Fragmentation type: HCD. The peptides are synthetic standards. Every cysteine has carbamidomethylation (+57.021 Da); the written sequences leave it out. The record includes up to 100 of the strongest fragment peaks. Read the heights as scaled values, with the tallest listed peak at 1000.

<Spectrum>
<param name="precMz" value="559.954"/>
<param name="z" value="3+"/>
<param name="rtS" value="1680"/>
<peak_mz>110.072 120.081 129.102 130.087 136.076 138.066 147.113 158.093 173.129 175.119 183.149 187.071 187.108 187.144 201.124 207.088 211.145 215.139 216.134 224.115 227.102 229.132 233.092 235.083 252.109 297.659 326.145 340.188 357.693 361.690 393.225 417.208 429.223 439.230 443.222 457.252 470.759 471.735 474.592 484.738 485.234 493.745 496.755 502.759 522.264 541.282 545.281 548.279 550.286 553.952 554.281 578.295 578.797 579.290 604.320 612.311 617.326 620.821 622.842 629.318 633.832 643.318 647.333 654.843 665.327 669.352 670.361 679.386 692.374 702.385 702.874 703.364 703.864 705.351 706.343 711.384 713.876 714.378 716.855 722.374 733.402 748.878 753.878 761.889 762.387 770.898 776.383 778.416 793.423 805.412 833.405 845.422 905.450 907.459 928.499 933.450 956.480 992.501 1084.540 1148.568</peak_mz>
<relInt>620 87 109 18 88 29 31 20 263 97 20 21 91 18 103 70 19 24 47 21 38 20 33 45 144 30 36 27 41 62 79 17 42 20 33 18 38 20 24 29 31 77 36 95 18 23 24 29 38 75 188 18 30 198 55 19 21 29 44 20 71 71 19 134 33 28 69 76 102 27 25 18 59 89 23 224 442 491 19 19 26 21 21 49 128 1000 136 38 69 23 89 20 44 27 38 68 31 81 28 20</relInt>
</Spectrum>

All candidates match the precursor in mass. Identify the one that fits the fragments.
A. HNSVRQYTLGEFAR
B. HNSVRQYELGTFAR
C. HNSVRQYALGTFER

Candidate A, HNSVRQYTLGEFAR. Matched b and y ions per candidate: 22 for A, 16 for B and 13 for C.

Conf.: near certain, 99%
Fragment assignments:
110.07,immonium H
120.08,immonium F
136.08,immonium Y
158.09,y1-NH3
175.12,y1
187.07,int(GE)
187.11,int(SV)
187.14,int(TL-CO)
215.14,int(TL)
224.12,a2
229.13,y2-NH3
235.08,b2-NH3
252.11,b2
297.66,b5++
361.69,b6++
393.23,y3
443.22,b7++
457.25,int(NSVR)
484.74,b8-H2O++
485.23,b8-NH3++
493.75,b8++
522.26,y4
541.28,b9-H2O++
550.29,b9++
553.95,p-H2O+++
554.28,p-NH3+++
578.80,b10++
579.29,y5
612.31,y10-NH3++
620.82,y10++
643.32,b11++
670.36,y11++
692.37,y6
705.35,b6-NH3
713.88,y12++
714.38,y12++ M+1
716.86,b12++
722.37,b6
761.89,y13-H2O++
762.39,y13-NH3++
770.90,y13++
793.42,y7
956.48,y8
1084.54,y9